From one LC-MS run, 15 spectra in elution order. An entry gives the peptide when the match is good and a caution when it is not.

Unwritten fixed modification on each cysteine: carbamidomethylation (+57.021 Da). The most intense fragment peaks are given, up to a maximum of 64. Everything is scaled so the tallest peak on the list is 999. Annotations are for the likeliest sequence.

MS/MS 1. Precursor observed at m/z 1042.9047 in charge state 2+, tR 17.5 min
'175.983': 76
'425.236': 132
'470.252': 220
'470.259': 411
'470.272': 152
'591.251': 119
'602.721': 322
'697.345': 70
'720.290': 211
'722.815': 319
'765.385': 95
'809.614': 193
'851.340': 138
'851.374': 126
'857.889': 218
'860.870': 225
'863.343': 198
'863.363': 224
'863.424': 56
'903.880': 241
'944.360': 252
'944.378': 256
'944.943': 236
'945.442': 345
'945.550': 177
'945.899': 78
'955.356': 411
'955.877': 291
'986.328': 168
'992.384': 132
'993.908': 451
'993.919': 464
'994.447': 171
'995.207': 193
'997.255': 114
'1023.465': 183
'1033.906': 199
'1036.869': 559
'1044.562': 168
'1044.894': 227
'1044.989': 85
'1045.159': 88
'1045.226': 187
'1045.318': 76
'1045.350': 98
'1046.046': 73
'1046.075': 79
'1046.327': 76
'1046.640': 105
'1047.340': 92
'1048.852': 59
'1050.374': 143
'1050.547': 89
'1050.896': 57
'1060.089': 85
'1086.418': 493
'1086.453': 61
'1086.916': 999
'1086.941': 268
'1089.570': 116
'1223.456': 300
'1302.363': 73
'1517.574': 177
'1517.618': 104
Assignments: 470.259 (y4), 863.363 (y7 +PES(+79.97)), 992.384 (y8 +E), 903.880 (y15^2), 591.251 (b5), 720.290 (b6 +E), 765.385 (y7-98), 1023.465 (y9-98), 851.340 (y14-18^2), 602.721 (b10-18^2), 1517.574 (b13-98), 993.919 (prec-98^2), 1033.906 (prec-18^2)
First choice: T(+79.97)PSPKEEDEEPES(+79.97)PPEK
ID confidence: 90%
Also possible: none
PTMs: phosphorylation on T1 and phosphorylation on S13
Formula: C81H127N19O41P2
Share of listed intensity explained: 23%
Organism: Homo sapiens

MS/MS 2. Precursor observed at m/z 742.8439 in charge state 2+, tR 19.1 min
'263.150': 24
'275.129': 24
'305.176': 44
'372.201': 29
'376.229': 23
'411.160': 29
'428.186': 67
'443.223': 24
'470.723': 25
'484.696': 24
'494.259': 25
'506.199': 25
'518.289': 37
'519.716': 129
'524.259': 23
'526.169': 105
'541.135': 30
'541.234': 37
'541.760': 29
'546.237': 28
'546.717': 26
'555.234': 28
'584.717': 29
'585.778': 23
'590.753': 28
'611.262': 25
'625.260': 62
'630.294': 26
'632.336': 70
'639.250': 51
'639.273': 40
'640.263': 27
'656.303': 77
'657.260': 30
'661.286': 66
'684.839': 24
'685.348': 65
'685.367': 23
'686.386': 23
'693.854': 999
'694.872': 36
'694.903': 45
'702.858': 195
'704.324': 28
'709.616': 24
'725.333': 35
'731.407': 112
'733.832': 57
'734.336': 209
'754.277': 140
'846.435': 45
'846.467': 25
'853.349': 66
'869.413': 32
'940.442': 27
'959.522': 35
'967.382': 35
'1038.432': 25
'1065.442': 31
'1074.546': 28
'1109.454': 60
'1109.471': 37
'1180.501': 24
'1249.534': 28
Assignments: 305.176 (y3 +SAK), 518.289 (y6 +AAA), 632.336 (y7 +N), 731.407 (y8 +V), 846.435 (y9 +D), 959.522 (y10 +I), 1074.546 (y11 +D), 526.169 (b4), 639.250 (b5 +I), 754.277 (b6 +D), 853.349 (b7 +V), 967.382 (b8 +N), 1038.432 (b9 +A), 519.716 (b9^2), 1109.454 (b10 +A), 555.234 (b10^2), 1180.501 (b11 +A), 590.753 (b11^2), 428.186 (b4-98), 656.303 (b6-98), 869.413 (b8-98), 940.442 (b9-98), 470.723 (b9-98^2), 546.237 (b10-18^2), 546.717 (b10-17^2), 541.760 (b11-98^2), 1249.534 (b12-18), 625.260 (b12-18^2), 661.286 (b13-17^2), 693.854 (prec-98^2), 733.832 (prec-18^2), 734.336 (prec-17^2)
First choice: S(+79.97)RSDIDVNAAASAK
ID confidence: 50%
Also possible: SRS(+79.97)DIDVNAAASAK [50%]
Organism: Homo sapiens

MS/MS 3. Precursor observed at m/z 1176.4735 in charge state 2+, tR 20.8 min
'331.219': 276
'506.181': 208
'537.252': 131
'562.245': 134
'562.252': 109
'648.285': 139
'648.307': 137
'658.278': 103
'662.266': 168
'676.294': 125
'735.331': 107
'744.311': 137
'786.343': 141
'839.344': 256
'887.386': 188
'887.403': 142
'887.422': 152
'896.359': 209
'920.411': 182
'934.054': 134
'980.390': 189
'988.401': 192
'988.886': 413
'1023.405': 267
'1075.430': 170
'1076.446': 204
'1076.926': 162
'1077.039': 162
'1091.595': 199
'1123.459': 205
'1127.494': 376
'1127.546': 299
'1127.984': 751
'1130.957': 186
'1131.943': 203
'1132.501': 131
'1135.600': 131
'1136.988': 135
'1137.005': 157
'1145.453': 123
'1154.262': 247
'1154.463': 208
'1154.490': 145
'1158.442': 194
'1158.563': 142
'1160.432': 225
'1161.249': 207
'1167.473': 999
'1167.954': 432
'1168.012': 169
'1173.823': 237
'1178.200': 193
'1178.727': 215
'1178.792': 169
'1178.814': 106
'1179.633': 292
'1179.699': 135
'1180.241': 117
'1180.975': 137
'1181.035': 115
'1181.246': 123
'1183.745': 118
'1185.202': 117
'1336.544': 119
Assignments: 331.219 (y2 +RR), 735.331 (y5 +ECD), 988.401 (y15^2), 1075.430 (y17^2 +SS), 562.245 (b6), 676.294 (b7 +N), 887.386 (b9 +PN), 1023.405 (y16-17^2), 658.278 (b7-18), 1127.494 (prec-98^2), 1167.473 (prec-18^2), 1167.954 (prec-17^2)
First choice: TTSSANNPNLMY(+79.97)QDECDRR
ID confidence: 90%
Also possible: none
PTMs: phosphorylation on Y12
Formula: C89H143N30O39PS2
Share of listed intensity explained: 26%
Organism: Homo sapiens

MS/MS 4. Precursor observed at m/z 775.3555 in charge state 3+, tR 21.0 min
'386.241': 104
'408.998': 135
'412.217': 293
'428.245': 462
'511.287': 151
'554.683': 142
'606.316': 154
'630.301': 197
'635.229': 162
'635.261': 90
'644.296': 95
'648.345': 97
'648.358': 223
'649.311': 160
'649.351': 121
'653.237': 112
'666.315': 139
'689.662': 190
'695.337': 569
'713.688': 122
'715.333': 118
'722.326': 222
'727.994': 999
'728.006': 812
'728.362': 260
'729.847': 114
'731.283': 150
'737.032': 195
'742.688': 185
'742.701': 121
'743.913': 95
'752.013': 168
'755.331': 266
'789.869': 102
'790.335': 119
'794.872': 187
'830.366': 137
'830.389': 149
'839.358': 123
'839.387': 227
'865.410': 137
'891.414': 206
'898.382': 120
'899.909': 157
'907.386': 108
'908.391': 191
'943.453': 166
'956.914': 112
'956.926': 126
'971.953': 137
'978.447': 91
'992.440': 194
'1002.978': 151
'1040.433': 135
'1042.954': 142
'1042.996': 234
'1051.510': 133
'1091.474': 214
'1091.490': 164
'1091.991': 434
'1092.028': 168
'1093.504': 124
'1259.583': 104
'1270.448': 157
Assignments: 428.245 (y4), 790.335 (y13^2), 907.386 (y15^2 +HP), 956.926 (y16^2 +V), 992.440 (y17^2 +A), 1042.954 (y18^2 +T), 1091.490 (y19^2 +P), 727.994 (y19^3), 412.217 (b5), 511.287 (b6 +V), 648.345 (b7 +H), 715.333 (b13^2), 865.410 (b16^2 +AQT), 789.869 (y14-98^2), 898.382 (y15-18^2), 943.453 (y17-98^2), 899.909 (b17-98^2), 742.701 (prec-98^3)
First choice: AAPTAVHPVRDY(+79.97)AAQTS(+79.97)PSPK
ID confidence: 95%
Also possible: none
PTMs: phosphorylation on Y12 and phosphorylation on S17
Formula: C95H152N28O36P2
Share of listed intensity explained: 31%
Organism: Homo sapiens

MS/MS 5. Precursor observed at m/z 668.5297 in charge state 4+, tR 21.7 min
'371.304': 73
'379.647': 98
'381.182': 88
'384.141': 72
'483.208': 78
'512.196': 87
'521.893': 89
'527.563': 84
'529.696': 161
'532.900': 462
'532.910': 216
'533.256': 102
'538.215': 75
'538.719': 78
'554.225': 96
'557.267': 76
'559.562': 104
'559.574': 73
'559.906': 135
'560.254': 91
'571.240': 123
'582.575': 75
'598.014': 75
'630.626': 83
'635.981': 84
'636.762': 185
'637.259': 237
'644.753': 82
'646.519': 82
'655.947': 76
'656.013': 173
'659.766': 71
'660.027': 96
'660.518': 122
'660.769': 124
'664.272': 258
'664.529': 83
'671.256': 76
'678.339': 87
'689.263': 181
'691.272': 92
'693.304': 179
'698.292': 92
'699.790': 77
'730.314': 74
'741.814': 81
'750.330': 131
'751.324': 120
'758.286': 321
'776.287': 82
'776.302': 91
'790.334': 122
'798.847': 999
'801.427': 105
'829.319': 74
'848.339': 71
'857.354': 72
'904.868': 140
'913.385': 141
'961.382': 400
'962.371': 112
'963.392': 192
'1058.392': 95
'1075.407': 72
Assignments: 571.240 (y8^2), 636.762 (y9^2 +M), 693.304 (y10^2 +L), 750.330 (y11^2 +N), 798.847 (y12^2 +P), 532.900 (y12^3), 689.263 (b5), 776.302 (b6 +S), 961.382 (b8 +AN), 1075.407 (b9 +N), 538.215 (b9^2), 741.814 (y11-17^2), 790.334 (y12-17^2), 671.256 (b5-18), 758.286 (b6-18), 379.647 (b6-18^2), 829.319 (b7-18), 1058.392 (b9-17), 529.696 (b9-17^2), 664.272 (prec-17^4), 538.719 (b9^2 isotope), 637.259 (y9^2 isotope)
First choice: Y(+79.97)RTTSSANNPNLMYQDECDRR
ID confidence: 90%
Also possible: none
PTMs: phosphorylation on Y1
Formula: C104H164N35O42PS2
Share of listed intensity explained: 52%
Organism: Homo sapiens

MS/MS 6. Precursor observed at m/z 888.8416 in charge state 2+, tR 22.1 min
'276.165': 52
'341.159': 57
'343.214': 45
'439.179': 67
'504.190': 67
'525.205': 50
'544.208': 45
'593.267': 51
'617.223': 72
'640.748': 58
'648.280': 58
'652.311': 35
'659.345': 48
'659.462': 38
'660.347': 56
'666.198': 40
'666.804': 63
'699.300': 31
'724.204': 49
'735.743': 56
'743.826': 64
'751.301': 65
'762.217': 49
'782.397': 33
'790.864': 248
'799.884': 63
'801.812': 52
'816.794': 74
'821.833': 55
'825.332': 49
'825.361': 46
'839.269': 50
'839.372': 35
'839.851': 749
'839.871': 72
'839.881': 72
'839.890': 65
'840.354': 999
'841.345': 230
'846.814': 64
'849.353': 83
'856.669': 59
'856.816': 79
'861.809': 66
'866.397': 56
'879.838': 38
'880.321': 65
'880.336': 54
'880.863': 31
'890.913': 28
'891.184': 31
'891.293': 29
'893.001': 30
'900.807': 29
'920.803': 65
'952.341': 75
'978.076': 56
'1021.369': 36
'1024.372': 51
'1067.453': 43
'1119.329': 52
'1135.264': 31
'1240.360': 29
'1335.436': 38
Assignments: 825.332 (y7), 1067.453 (y9 +EL), 952.341 (b9), 1119.329 (b10 +S(+79.97)), 666.198 (b12^2 +PD), 525.205 (b6-98), 1021.369 (b10-98), 617.223 (b12-98^2), 839.851 (prec-98^2), 879.838 (prec-18^2), 880.321 (prec-17^2), 880.336 (prec-18^2 isotope)
First choice: S(+79.97)SGHSSSELS(+79.97)PDAVEK
ID confidence: 40%
Also possible: SSGHS(+79.97)SSELS(+79.97)PDAVEK [30%]; SSGHSS(+79.97)SELS(+79.97)PDAVEK [10%]; SSGHSSS(+79.97)ELS(+79.97)PDAVEK [10%]
Organism: Homo sapiens

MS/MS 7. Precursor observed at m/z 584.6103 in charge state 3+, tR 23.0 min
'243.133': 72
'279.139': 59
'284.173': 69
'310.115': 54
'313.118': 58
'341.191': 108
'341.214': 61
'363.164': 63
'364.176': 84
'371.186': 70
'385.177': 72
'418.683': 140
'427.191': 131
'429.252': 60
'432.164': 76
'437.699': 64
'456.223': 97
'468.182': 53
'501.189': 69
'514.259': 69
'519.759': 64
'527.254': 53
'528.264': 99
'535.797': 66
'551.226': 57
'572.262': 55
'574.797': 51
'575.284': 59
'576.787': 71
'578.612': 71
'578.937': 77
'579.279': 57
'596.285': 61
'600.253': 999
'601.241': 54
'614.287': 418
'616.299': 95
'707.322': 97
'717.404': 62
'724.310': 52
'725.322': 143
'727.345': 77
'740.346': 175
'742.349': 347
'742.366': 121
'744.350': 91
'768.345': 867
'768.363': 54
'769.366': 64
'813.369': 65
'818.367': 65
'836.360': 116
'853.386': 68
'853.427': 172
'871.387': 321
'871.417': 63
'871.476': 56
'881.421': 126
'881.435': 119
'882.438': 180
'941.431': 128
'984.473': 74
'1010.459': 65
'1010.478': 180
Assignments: 284.173 (y2 +HK), 341.191 (y3 +G), 456.223 (y4 +D), 527.254 (y5 +A), 614.287 (y6 +S), 742.349 (y7 +Q), 871.387 (y8 +E), 984.473 (y9 +L), 528.264 (y10^2 +A), 576.787 (y11^2 +P), 501.189 (b3 +RTY(+79.97)), 600.253 (b4 +V), 768.345 (b6 +PA), 881.435 (b7 +L), 1010.478 (b8 +E), 596.285 (y6-18), 725.322 (y7-17), 363.164 (y7-17^2), 853.386 (y8-18), 427.191 (y8-18^2), 572.262 (a4), 740.346 (a6), 578.612 (prec-18^3), 578.937 (prec-17^3), 243.133 (int LE), 310.115 (int DGH)
First choice: RTY(+79.97)VPALEQSADGHK
ID confidence: 99%
Also possible: none
PTMs: phosphorylation on Y3
Formula: C72H115N22O27P
Share of listed intensity explained: 62%
Organism: Homo sapiens

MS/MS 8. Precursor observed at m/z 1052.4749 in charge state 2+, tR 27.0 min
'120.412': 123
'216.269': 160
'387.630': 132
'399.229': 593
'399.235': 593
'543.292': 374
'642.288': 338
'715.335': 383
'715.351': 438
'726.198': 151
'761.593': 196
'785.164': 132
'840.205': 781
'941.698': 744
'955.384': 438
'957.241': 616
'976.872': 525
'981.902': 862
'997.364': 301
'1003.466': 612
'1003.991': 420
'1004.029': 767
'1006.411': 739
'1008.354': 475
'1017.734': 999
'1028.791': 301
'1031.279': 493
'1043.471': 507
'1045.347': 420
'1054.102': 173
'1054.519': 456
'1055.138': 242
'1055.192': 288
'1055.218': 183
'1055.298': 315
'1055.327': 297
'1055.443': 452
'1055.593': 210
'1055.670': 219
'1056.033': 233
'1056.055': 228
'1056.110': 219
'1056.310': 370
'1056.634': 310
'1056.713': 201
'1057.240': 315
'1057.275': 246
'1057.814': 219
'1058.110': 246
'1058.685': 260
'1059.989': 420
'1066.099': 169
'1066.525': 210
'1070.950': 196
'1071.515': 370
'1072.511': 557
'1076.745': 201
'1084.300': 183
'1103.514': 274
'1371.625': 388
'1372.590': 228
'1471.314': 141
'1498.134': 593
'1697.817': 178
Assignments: 399.235 (b3 +RIE), 543.292 (b5 +GS), 715.335 (b7 +GD), 1071.515 (b10 +QID), 1372.590 (y12-17), 1003.466 (prec-98^2), 1043.471 (prec-18^2)
First choice: RIEGSGDQIDTY(+79.97)ELSGGAR
ID confidence: 55%
Also possible: RIEGSGDQIDT(+79.97)YELSGGAR [5%]

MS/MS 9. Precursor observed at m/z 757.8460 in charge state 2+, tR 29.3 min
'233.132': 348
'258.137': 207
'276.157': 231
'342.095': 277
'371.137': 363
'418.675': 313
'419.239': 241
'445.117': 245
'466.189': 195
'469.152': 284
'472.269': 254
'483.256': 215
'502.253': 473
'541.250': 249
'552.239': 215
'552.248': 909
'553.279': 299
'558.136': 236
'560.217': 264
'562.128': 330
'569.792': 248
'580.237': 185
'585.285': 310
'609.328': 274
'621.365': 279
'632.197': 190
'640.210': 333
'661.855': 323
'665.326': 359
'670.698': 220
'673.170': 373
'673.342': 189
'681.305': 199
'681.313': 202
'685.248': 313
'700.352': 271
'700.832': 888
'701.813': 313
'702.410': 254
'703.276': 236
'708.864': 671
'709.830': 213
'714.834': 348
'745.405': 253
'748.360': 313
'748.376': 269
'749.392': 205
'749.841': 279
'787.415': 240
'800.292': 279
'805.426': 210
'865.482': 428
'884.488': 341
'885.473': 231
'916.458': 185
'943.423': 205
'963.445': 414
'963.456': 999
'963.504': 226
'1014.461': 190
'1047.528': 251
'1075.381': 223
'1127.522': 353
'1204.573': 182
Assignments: 963.456 (y8), 552.248 (b4), 483.256 (y4-18), 865.482 (y8-98), 916.458 (b8-98), 233.132 (a2), 708.864 (prec-98^2)
First choice: PYQYPALT(+79.97)PEQK
ID confidence: 60%
Also possible: none

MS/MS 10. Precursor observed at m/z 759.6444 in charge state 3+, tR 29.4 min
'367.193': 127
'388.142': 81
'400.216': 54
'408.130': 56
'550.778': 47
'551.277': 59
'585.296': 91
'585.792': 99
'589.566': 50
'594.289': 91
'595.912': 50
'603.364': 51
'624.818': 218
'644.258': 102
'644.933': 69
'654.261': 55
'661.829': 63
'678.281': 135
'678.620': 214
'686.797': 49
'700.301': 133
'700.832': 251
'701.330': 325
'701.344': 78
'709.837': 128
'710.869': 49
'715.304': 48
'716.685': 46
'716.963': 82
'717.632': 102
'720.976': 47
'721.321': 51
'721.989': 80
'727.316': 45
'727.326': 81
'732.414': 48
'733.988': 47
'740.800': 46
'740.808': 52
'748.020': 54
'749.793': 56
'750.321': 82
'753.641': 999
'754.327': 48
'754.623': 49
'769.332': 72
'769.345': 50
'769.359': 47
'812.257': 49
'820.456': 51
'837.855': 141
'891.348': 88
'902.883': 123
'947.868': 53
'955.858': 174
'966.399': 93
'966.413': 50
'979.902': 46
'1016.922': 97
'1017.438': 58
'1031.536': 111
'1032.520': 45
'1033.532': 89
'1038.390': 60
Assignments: 367.193 (y3 +YGK), 700.301 (y10^2), 966.399 (y14^2), 1016.922 (y15^2 +T), 678.281 (y15^3), 891.348 (b13^2), 955.858 (b14^2 +E), 754.327 (y6-18), 753.641 (prec-18^3), 678.620 (y15^3 isotope)
First choice: EDTEEHHLRDY(+79.97)FEEYGK
ID confidence: 90%
Also possible: none
PTMs: phosphorylation on Y11
Formula: C96H134N25O38P
Share of listed intensity explained: 34%
Organism: Homo sapiens

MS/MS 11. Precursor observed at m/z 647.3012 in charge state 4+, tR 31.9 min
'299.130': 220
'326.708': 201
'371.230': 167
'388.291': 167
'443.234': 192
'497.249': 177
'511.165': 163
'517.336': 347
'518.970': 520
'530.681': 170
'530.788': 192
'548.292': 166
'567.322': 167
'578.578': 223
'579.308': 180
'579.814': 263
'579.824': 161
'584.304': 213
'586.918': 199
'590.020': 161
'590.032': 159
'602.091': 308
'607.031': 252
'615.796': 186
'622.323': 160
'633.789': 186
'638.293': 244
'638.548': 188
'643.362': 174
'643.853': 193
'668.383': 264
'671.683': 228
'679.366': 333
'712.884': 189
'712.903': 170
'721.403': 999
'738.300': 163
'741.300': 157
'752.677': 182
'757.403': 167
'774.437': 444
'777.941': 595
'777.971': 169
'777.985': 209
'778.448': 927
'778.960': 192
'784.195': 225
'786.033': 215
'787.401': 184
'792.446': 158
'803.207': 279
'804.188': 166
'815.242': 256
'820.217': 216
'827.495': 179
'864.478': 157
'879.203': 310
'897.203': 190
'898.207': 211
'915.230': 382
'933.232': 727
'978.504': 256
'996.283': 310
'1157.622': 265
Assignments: 388.291 (y3 +LKK), 517.336 (y4 +E), 774.437 (y6 +QE), 530.788 (y9^2 +NAT), 1157.622 (y10 +P), 579.308 (y10^2), 643.362 (y11^2 +K), 721.403 (y13^2 +GV), 777.941 (y14^2 +L), 518.970 (y14^3), 827.495 (y15^2 +V), 786.033 (y19^3), 933.232 (b6), 757.403 (y6-17), 712.884 (y13-17^2), 915.230 (b6-18), 371.230 (int ELK), 602.091 (int Y(+79.97)Y(+79.97)D), 778.448 (y14^2 isotope)
First choice: ETTY(+79.97)Y(+79.97)DVLGVKPNATQEELKK
ID confidence: 90%
Also possible: none
PTMs: phosphorylation on Y4 and phosphorylation on Y5
Formula: C108H174N26O43P2
Share of listed intensity explained: 44%
Organism: Homo sapiens

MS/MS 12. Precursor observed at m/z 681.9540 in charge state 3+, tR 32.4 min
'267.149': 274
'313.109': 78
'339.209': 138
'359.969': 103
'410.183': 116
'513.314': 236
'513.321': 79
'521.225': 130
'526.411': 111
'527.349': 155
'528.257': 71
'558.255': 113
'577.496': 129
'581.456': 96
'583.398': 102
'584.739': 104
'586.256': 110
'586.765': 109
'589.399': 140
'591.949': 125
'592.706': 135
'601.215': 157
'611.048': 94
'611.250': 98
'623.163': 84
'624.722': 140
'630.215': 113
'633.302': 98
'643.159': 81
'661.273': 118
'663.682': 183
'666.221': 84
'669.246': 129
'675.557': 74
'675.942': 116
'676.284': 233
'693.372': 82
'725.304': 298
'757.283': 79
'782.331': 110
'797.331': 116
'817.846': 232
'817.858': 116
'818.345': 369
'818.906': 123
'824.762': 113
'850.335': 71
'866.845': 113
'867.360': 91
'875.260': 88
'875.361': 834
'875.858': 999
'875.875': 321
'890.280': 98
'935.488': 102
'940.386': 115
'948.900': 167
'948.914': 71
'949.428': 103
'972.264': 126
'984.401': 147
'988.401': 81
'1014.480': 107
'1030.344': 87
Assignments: 513.314 (y5), 586.256 (y10^2), 725.304 (y12^2 +YD), 782.331 (y13^2 +N), 817.846 (y14^2 +A), 875.361 (y15^2 +D), 948.900 (y16^2 +F), 866.845 (y15-17^2), 940.386 (y16-17^2), 521.225 (b9-17^2), 757.283 (b12-18^2), 267.149 (a2), 675.942 (prec-18^3), 676.284 (prec-17^3), 818.345 (y14^2 isotope), 875.858 (y15^2 isotope)
First choice: FFDANYDGKDY(+79.97)DPVAAR
ID confidence: 80%
Also possible: FFDANY(+79.97)DGKDYDPVAAR [10%]
Organism: Homo sapiens

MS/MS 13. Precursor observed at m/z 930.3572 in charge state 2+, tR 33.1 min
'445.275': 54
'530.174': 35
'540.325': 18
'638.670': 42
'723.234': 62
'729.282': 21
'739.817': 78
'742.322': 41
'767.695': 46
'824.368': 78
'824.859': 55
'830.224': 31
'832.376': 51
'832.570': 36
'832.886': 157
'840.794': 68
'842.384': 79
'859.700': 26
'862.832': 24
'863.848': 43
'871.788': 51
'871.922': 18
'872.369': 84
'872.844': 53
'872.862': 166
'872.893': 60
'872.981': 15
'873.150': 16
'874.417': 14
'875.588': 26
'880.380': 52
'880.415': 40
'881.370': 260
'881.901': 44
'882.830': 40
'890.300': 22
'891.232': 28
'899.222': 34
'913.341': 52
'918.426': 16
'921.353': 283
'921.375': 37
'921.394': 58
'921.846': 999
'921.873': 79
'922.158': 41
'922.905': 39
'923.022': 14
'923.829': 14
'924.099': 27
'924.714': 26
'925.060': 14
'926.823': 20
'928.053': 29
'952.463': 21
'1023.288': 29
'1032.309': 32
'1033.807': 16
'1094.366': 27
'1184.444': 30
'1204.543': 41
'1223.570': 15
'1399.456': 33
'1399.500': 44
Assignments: 445.275 (y4), 952.463 (y8), 1223.570 (y10 +RD), 1023.288 (b8), 891.232 (b7-17), 881.370 (prec-98^2), 921.353 (prec-18^2), 921.846 (prec-17^2)
First choice: QS(+79.97)S(+79.97)SSRDDNMFQIGK
ID confidence: 20%
Also possible: QS(+79.97)SSS(+79.97)RDDNMFQIGK [15%]; QS(+79.97)SS(+79.97)SRDDNMFQIGK [15%]; QSS(+79.97)S(+79.97)SRDDNMFQIGK [15%]

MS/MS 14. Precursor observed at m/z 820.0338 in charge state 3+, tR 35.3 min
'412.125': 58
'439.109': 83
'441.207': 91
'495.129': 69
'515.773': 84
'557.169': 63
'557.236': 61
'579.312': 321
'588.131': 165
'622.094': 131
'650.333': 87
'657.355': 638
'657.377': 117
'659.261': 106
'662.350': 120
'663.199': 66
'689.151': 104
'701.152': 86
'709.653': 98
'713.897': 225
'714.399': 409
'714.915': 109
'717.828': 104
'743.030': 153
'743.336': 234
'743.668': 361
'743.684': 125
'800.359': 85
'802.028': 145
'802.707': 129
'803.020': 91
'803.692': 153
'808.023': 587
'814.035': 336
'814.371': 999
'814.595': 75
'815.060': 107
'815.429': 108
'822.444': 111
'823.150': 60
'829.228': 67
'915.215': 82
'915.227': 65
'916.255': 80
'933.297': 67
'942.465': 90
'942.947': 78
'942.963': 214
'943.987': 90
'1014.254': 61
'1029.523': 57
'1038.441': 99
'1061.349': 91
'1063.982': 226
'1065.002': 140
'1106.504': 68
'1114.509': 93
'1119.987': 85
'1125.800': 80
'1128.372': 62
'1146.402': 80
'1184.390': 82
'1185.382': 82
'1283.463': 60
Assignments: 1029.523 (y9), 579.312 (y10^2 +K), 657.355 (y12^2 +GV), 713.897 (y13^2 +L), 942.465 (y16^2 +Y(+79.97)DV), 1063.982 (y17^2 +Y(+79.97)), 709.653 (y17^3), 1114.509 (y18^2 +T), 743.336 (y18^3), 557.169 (b4-18), 915.215 (b6-18), 1184.390 (b9-18), 1283.463 (b10-18), 814.035 (prec-18^3), 814.371 (prec-17^3), 743.668 (y18^3 isotope)
First choice: ETTY(+79.97)Y(+79.97)DVLGVKPNATQEELK
ID confidence: 90%
Also possible: none
PTMs: phosphorylation on Y4 and phosphorylation on Y5
Formula: C102H162N24O42P2
Share of listed intensity explained: 42%
Organism: Homo sapiens

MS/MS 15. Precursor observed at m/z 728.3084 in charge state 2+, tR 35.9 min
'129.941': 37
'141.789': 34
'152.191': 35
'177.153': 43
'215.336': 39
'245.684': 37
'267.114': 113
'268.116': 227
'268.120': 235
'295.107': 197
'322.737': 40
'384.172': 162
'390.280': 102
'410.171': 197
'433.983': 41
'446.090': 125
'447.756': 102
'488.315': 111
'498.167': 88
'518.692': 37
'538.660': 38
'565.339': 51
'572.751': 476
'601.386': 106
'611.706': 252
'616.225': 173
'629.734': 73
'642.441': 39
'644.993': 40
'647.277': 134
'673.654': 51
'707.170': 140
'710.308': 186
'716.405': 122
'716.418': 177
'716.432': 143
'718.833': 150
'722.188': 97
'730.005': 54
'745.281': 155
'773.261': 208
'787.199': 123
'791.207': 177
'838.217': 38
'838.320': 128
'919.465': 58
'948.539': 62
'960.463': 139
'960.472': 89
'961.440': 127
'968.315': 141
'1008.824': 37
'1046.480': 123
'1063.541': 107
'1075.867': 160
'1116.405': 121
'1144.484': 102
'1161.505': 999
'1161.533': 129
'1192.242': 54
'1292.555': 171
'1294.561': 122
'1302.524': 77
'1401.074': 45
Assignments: 488.315 (y4), 601.386 (y5 +I), 716.418 (y6 +D), 1046.480 (y8 +SY(+79.97)), 1161.505 (y9 +D), 1292.555 (y10 +M), 295.107 (b2 +YM), 968.315 (b7), 1144.484 (y9-17), 572.751 (y9-17^2), 722.188 (b5-18), 267.114 (a2)
First choice: YMDSY(+79.97)DIVLEK
ID confidence: 99%
Also possible: none
PTMs: phosphorylation on Y5
Formula: C62H95N12O24PS
Share of listed intensity explained: 34%
Organism: Homo sapiens

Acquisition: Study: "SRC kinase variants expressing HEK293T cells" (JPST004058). The sample originates from Homo sapiens. The sample: strain: HEK293T; material: cell lysate; extract: TiO2 phosphopeptide enrichment. The proteins had been digested by trypsin.